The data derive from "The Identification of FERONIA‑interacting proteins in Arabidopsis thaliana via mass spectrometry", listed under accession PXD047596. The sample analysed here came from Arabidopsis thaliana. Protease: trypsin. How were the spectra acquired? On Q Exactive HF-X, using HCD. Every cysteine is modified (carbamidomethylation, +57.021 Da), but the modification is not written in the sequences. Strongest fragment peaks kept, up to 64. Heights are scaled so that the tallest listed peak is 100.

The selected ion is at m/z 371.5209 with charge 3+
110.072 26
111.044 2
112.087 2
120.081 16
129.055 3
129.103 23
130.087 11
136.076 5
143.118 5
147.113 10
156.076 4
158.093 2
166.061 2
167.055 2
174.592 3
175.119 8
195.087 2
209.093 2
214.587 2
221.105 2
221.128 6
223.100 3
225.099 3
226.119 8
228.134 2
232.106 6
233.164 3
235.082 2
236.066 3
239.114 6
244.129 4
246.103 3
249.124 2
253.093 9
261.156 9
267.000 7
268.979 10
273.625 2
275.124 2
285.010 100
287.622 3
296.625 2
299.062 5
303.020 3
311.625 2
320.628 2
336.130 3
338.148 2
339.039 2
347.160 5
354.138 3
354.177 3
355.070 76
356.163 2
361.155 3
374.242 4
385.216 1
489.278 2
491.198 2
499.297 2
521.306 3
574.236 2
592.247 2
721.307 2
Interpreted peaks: immonium H = 110.07, y1-H2O = 129.10, immonium F = 120.08, y1-NH3 = 130.09, y1 = 147.11, b2 = 253.09, y2 = 261.16, y3 = 374.24, y2-NH3 = 244.13, b6-H2O++ = 361.16, y4 = 521.31, a2 = 225.10, b4++ = 246.10, b5-H2O++ = 287.62, b3-H2O = 336.13, b3 = 354.14, b4 = 491.20, b5-H2O = 574.24, b5 = 592.25, b6-H2O = 721.31, b5++ = 296.63, b2-H2O = 235.08
Proposed peptides:
- DHTHTFINK, probability 99%
Molecular formula: C49H73N15O15 | Calculated monoisotopic mass: 1111.5411 Da | Precursor error: -0.2 ppm | Explained intensity: 32% | Backbone bonds with an ion: 7 of 8 | Neutral mass: 1111.541 Da | Order taken from the database: D1-H2